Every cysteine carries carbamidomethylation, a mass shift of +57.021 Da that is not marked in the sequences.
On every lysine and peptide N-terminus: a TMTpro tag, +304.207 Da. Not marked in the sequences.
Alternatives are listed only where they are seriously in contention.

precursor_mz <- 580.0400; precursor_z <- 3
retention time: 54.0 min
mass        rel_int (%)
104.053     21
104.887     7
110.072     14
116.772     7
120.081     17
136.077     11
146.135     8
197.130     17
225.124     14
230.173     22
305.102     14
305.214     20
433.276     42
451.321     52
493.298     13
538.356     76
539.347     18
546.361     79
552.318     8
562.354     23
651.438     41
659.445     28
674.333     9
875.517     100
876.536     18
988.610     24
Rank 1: QLITDLVISK
Confidence: 99%
Modified residues: only the fixed ones
Calculated mass: 1737.0897 Da
Bonds covered: 8 of 9
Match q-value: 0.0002
Protein: Synapsin-2 (Syn2, Q64332)
Protein positions: 405-414
Measured neutral mass: 1737.098 Da
Peak annotations: 451.32 (y1), 538.36 (y2), 651.44 (y3), 433.28 (b1), 546.36 (b2), 659.45 (b3), 875.52 (b5), 988.61 (b6), 305.21 (whole tag)

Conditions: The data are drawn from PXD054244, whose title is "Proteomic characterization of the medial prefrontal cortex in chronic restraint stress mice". The sample comes from Mus musculus. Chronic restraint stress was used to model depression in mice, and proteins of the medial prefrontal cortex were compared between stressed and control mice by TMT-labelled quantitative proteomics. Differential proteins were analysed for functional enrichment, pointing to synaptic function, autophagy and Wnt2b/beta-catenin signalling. The sample: material: medial prefrontal cortex. Protease used: trypsin. The data come from Orbitrap Fusion Lumos.